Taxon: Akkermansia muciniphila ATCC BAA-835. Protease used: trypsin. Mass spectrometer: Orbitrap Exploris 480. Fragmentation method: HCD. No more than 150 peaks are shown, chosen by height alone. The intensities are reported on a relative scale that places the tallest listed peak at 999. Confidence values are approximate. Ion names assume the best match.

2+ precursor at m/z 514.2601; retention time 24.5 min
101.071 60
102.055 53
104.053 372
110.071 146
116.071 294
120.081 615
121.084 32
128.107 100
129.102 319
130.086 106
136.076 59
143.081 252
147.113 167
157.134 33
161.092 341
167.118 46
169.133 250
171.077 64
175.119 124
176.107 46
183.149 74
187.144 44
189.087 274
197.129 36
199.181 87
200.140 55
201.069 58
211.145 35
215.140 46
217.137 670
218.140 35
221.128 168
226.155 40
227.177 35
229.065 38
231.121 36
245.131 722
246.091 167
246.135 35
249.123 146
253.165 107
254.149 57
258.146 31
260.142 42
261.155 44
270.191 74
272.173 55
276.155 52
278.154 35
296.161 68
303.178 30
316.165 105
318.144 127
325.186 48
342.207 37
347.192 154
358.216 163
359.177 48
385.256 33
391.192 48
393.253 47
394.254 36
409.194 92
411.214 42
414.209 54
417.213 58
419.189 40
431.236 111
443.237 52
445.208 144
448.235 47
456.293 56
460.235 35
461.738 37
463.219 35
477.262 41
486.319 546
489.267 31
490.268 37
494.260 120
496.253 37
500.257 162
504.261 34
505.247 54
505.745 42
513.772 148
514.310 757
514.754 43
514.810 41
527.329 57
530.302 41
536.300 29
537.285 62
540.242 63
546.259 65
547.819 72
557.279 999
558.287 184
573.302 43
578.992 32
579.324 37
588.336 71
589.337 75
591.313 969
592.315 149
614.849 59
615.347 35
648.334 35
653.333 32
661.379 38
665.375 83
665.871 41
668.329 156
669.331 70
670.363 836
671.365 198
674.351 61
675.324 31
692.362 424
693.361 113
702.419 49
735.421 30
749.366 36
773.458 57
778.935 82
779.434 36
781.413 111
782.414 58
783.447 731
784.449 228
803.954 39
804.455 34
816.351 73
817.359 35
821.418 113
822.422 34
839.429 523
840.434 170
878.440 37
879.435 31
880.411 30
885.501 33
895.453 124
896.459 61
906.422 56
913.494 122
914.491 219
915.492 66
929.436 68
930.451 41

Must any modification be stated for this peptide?
No, nothing to report.

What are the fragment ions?
mz,ion
102.055,immonium E
120.081,immonium F
121.084,immonium F 13C
129.102,y(1)-H2O+
130.086,y(1)-NH3+
147.113,y(1)+
161.092,a(2)+
171.077,b(2)-H2O+
189.087,b(2)+
258.146,y(2)-H2O+
276.155,y(2)+
296.161,y(5)++
316.165,internal PFA
318.144,b(3)-H2O+
347.192,y(3)+
411.214,y(7)-H2O++
417.213,internal TPFA
419.189,b(4)-H2O+
445.208,internal PFAE
461.738,y(8)-H2O++
494.260,y(4)+
505.247,precursor-H2O++
505.745,precursor-H2O++ 13C
573.302,y(5)-H2O+
591.313,y(5)+
592.315,y(5)+ 13C
674.351,y(6)-H2O+
692.362,y(6)+
693.361,y(6)+ 13C
821.418,y(7)-H2O+
822.422,y(7)-H2O+ 13C
839.429,y(7)+
840.434,y(7)+ 13C

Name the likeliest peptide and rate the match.
STFTPFAEK
Confidence: confident
Probably mixed in: IMILGGGPNR, charge 2, m/z 514.29; its peaks: y(1)+ 175.119, b(2)+ 245.131, b(3)+ 358.216, y(4)+ 443.237, y(5)+ 500.257, y(6)+ 557.279, y(7)+ 670.363, y(8)+ 783.447, y(9)+ 914.491